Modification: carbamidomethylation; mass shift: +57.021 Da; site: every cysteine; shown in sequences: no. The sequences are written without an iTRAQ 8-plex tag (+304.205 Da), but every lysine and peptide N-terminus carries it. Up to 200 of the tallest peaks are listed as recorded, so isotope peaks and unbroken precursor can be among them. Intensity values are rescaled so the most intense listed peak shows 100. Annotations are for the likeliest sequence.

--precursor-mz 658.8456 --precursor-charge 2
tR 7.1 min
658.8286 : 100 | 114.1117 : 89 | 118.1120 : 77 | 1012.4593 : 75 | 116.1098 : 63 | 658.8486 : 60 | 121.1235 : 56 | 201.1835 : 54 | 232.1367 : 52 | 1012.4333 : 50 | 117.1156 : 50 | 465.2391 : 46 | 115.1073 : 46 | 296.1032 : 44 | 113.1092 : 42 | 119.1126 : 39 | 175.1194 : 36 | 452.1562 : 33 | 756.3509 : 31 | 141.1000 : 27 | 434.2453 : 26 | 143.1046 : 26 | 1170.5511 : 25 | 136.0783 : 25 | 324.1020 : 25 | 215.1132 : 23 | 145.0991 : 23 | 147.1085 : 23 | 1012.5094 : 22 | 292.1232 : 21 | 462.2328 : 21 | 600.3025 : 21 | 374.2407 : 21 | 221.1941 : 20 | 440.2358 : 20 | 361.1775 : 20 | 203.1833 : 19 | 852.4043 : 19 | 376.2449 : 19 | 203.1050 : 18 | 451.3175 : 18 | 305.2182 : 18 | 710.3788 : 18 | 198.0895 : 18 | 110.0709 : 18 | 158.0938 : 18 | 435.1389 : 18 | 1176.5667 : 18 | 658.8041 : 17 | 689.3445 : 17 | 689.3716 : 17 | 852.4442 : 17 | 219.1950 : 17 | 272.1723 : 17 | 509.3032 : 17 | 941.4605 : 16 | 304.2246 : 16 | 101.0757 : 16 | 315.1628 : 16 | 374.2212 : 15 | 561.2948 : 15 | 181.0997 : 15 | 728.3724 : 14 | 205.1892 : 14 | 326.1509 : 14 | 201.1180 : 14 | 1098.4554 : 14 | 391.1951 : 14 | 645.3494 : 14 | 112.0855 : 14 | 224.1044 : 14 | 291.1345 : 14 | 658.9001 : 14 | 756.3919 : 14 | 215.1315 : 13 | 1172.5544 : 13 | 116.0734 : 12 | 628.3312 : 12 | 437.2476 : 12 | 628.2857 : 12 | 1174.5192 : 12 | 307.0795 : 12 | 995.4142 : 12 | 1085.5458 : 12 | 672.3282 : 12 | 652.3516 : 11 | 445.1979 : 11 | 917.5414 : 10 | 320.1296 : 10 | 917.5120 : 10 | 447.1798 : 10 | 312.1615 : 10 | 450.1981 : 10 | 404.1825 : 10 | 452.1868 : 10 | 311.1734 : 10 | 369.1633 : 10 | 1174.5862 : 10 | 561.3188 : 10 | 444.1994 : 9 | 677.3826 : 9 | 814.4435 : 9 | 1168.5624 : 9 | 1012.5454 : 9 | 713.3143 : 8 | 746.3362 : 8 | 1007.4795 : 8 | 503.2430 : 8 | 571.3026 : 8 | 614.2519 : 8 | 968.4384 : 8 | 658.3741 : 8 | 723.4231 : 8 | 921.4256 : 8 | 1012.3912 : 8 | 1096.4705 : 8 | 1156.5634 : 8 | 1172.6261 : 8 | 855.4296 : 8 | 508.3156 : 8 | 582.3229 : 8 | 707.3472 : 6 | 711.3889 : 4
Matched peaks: y1 +R = 175.1194 | y2 +G = 232.1367 | y3 +E = 361.1775 | y4 +T = 462.2328 | y5 +V = 561.2948 | y6 +Q = 689.3445 | y7 +Y = 852.4043 | b1 +C = 465.2391 | b2 +Y = 628.2857 | b3 +Q = 756.3509 | b4 +V = 855.4296 | y1-NH3 = 158.0938 | y2-NH3 = 215.1132 | y4-NH3 = 445.1979 | y6-NH3 = 672.3282 | a1 = 437.2476 | a2 = 600.3025 | a3 = 728.3724 | immonium R-NH3 = 112.0855 | immonium Y = 136.0783 | reporter ion = 113.1092 | reporter ion = 114.1117 | reporter ion = 115.1073 | reporter ion = 116.1098 | reporter ion = 117.1156 | reporter ion = 118.1120 | reporter ion = 119.1126
Proposed sequence: CYQVTEGR (0.99)
Calculated monoisotopic mass: 1315.6497 Da | Explained intensity: 33% | Neutral mass: 1315.677 Da | Order not fixed by the main ion series: none

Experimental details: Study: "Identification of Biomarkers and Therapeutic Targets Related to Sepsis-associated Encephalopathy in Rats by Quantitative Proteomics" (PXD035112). Sample organism: Rattus norvegicus. The study looks for brain proteins altered in sepsis-associated encephalopathy in a rat model. Rats got cecal ligation and puncture (CLP) or sham surgery, whole brains were taken 24 h later, and pooled brain lysates from both groups were compared by isobaric-labelled quantitative proteomics. Recorded for this sample: strain: Sprague-Dawley; material: whole brain tissue; time: 24 h after surgery; mixed groups: cecal ligation and puncture sepsis and sham surgery. Proteolysis: trypsin. These spectra were measured on TripleTOF 5600.